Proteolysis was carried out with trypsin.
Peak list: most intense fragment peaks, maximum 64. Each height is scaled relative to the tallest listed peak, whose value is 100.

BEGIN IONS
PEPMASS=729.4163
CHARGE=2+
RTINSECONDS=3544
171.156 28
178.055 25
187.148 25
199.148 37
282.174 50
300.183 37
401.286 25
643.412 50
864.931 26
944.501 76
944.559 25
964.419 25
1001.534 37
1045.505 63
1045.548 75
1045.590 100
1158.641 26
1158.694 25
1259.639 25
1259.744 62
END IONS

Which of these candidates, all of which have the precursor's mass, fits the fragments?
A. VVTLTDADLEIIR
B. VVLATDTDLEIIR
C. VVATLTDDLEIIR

Option A: VVTLTDADLEIIR. Matched b and y fragment ions: 5 for A, 3 for B and 3 for C.

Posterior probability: 99%
Peak annotations: y3+ (401.286), y5+ (643.412), y8+ (944.501), y9+ (1045.548), y10+ (1158.641)